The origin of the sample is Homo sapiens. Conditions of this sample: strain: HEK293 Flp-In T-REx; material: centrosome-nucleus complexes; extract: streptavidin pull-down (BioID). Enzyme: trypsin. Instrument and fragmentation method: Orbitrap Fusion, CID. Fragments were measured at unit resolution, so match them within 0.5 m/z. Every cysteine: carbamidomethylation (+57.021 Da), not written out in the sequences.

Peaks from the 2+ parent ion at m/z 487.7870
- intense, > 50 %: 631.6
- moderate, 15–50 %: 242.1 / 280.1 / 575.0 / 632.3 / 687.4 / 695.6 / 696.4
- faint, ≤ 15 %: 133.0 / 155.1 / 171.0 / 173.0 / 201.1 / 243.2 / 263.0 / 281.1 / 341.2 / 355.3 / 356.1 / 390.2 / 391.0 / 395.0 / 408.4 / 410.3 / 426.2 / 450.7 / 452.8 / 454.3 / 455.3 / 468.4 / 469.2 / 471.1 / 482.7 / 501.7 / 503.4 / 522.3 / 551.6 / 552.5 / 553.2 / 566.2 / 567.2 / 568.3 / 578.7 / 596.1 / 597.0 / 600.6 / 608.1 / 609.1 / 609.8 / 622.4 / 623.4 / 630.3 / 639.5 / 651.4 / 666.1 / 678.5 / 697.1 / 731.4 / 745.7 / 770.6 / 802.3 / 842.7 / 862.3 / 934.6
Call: VAAVLLQFN
Match probability: 0.90
Chemical formula: C46H75N11O12 | Error: -0.2 ppm | Cleavages seen: 7 of 8 | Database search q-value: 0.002 | Precursor neutral mass: 973.559 Da | Cleavage: one end was not made by the enzyme
Assignments: 133.0 (y1); 171.0 (b2); 242.1 (b3); 263.0 (y2-NH3); 280.1 (y2); 341.2 (b4); 390.2 (y3-H2O); 391.0 (y3-NH3); 454.3 (b5); 567.2 (b6); 678.5 (b7-NH3); 695.6 (b7)